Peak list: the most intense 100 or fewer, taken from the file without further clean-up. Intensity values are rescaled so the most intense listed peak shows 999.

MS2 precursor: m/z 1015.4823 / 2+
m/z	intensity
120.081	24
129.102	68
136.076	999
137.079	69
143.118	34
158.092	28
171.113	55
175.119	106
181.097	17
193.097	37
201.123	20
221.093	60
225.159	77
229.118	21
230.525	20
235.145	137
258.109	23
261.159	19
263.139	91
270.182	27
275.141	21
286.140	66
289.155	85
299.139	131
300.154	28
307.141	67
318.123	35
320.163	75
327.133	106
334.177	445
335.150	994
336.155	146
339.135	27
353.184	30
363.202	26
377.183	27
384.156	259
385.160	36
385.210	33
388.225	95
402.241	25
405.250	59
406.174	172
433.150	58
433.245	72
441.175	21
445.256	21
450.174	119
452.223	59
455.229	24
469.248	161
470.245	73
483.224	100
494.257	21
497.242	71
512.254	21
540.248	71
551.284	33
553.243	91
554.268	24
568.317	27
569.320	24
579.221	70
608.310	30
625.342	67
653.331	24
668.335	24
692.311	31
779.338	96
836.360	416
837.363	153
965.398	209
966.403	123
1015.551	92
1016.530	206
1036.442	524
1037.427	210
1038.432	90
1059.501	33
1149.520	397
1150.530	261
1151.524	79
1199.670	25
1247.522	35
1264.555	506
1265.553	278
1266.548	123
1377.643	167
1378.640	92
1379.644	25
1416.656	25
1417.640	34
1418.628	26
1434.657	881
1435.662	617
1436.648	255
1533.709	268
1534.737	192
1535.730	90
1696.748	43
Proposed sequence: IGYYVGIDIAEGSIEDC[+57.0215]R
Probability correct: 99%
Competing matches: none
PTMs: carbamidomethylation on C17; Chemical formula: C88H136N22O31S; Calculated monoisotopic mass: 2028.9463 Da; Neutral mass: 2028.950 Da; Residues whose order the peaks leave open: I1-G2
Matched peaks: 175.119: y1, 335.150: y2, 450.174: y3, 579.221: y4, 692.311: y5, 779.338: y6, 836.360: y7, 965.398: y8, 1036.442: y9, 1149.520: y10, 1264.555: y11, 1377.643: y12, 1434.657: y13, 1533.709: y14, 171.113: b2, 334.177: b3, 497.242: b4, 653.331: b6, 158.092: y1-NH3, 318.123: y2-NH3, 433.150: y3-NH3, 1247.522: y11-NH3, 1416.656: y13-H2O, 1417.640: y13-NH3, 143.118: a2, 469.248: a4, 193.097: int(GY-CO), 201.123: int(SI), 221.093: int(GY), 229.118: int(ID), 235.145: int(YV-CO), 258.109: int(AEG), 263.139: int(YV), 270.182: int(VGI), 286.140: int(GID), 299.139: int(YY-CO), 300.154: int(DIA), 320.163: int(YVG), 327.133: int(YY), 384.156: int(GYY), 385.210: int(VGID), 433.245: int(YVGI), 483.224: int(GYYV), 136.076: immonium Y, 137.079: immonium Y 13C, 336.155: y2 13C, 385.160: int(GYY) 13C, 837.363: y7 13C, 966.403: y8 13C, 1150.530: y10 13C, 1151.524: y10 13C2, 1265.553: y11 13C, 1266.548: y11 13C2, 1378.640: y12 13C, 1379.644: y12 13C2, 1435.662: y13 13C

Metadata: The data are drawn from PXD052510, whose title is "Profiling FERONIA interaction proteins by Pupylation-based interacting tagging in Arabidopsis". Sample origin: Arabidopsis thaliana. Conditions of this sample: strain: Col-0; extract: anti-FLAG immunoprecipitation of pupylated proteins. Cleavage enzyme: trypsin. Tandem mass spectra were obtained on Orbitrap Fusion Lumos by means of HCD fragmentation.